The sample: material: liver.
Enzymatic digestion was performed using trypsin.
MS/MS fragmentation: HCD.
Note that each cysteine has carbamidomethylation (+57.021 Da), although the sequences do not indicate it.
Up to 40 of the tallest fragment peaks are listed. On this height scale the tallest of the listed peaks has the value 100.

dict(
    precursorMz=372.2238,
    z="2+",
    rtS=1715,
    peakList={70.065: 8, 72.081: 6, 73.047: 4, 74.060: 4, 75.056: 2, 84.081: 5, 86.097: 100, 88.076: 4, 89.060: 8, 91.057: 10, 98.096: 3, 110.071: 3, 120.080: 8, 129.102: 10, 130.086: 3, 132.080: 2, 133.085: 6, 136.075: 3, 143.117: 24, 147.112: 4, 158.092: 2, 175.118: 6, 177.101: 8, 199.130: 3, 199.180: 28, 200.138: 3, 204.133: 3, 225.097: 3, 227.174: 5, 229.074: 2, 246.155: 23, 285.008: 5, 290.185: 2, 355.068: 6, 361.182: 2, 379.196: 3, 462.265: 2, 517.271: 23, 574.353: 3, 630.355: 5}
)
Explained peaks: [(175.118, "y(1) +R"), (246.155, "y(2) +A"), (361.182, "y(3) +D"), (517.271, "y(5) +GV"), (630.355, "y(6) +L"), (227.174, "b(2) +LL"), (158.092, "y(1)-NH3"), (199.180, "a(2)"), (72.081, "imm(V)"), (86.097, "imm(L/I)")]
What it could be: {"LLGVDAR": "98%"}
PTMs: none; Molecular formula: C32H58N10O10; Monoisotopic mass: 742.4337 Da; Backbone bonds with an ion: 5 of 6; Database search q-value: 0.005; Precursor neutral mass: 742.433 Da; Cleavage: one end was not made by the enzyme; Residues whose order the peaks leave open: G3-V4